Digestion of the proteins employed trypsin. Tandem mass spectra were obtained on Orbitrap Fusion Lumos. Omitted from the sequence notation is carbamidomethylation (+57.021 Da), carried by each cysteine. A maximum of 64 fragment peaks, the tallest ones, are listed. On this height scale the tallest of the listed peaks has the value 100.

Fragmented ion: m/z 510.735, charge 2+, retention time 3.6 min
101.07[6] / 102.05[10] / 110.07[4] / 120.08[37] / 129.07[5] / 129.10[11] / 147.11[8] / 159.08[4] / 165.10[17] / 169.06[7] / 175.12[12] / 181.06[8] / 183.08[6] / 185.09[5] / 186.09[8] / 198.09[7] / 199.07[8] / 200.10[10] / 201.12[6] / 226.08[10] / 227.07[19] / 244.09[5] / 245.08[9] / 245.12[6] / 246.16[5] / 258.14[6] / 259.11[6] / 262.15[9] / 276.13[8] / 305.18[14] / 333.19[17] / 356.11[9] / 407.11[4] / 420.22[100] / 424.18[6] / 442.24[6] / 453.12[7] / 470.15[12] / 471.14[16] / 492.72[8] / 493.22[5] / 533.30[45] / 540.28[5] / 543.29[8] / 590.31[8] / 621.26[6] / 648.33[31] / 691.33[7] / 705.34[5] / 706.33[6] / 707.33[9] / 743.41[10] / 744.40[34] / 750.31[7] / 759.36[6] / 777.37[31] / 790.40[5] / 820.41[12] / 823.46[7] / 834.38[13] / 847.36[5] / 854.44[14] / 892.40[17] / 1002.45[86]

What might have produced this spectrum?
QDEDISASR
Estimated probability: 0.99
Alternatives: none

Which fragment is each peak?
y4 = 420.22 | y5 = 533.30 | y6 = 648.33 | y7 = 777.37 | b2-NH3 = 227.07 | y8 = 892.40 | y3 = 333.19 | b4-NH3 = 471.14 | b4-H2O = 470.15 | y1 = 175.12 | b2-H2O = 226.08 | E immonium = 102.05 | internal-DE = 245.08 | b3-NH3 = 356.11 | y2 = 262.15 | a1 = 101.07 | y7-H2O = 759.36 | internal-IS = 201.12 | y2-NH3 = 245.12 | b2 = 244.09 | internal-SA = 159.08

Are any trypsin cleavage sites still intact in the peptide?
There are none.